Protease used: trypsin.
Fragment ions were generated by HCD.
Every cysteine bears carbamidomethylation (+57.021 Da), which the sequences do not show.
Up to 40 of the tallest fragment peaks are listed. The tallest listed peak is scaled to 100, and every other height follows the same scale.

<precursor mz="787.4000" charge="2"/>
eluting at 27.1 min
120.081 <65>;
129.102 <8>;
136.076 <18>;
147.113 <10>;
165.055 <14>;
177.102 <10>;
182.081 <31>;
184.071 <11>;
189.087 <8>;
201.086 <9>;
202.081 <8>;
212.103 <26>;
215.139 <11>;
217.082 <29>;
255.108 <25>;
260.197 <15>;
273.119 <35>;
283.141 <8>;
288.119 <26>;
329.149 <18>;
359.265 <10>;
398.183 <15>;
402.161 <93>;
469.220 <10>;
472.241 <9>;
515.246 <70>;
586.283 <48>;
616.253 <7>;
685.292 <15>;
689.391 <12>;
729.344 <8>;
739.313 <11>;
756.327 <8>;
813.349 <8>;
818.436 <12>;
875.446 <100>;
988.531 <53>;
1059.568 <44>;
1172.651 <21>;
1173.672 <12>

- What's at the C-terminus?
  K (lysine).

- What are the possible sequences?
  [Carbamyl]-ASAELALGENSEVLK - 90%

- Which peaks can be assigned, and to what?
  875.446 → y8
402.161 → b4
515.246 → b5
988.531 → y9
586.283 → b6
1059.568 → y10
273.119 → b3
217.082 → int. SE
288.119 → int. SAE
255.108 → b3-H2O
1172.651 → y11
260.197 → y2
184.071 → b2-H2O
147.113 → y1
359.265 → y3
201.086 → int. AE
202.081 → b2
189.087 → int. SE-CO
129.102 → y1-H2O